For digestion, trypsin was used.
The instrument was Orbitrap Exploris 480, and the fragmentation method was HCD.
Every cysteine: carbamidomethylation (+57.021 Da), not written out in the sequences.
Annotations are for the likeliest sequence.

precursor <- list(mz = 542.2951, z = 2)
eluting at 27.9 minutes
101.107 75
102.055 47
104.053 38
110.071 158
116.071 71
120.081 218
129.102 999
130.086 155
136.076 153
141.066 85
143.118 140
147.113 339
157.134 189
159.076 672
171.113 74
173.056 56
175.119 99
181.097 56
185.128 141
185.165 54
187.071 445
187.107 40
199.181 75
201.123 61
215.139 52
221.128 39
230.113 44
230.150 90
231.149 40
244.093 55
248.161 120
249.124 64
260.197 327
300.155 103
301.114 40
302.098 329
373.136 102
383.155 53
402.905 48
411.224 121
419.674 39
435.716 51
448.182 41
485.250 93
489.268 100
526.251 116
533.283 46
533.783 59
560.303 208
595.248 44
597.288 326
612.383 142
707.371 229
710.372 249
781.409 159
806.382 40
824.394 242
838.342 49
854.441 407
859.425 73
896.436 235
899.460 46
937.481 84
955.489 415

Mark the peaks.
m/z 147.113: y1
m/z 260.197: y2
m/z 489.268: y5
m/z 560.303: y6
m/z 707.371: y7
m/z 854.441: y8
m/z 955.489: y9
m/z 230.150: b2
m/z 824.394: b8
m/z 937.481: b9
m/z 129.102: y1-H2O
m/z 130.086: y1-NH3
m/z 806.382: b8-H2O
m/z 101.107: a1
m/z 533.783: prec-NH3++
m/z 301.114: internal-AGGD
m/z 120.081: immonium F

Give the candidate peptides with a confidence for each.
* KTFFAGGDLK, secure

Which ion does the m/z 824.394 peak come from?
Ion b8 is the peak at m/z 824.394: the first 8 residues (KTFFAGGD), charge 1+.

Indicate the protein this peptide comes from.
3-hydroxyacyl-CoA dehydrogenase (C0Q91_02400, A0AB37XKQ6, Streptomyces albidoflavus), residues 66 to 75 (other genes whose proteins hold it: 2).

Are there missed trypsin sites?
1 (after K1).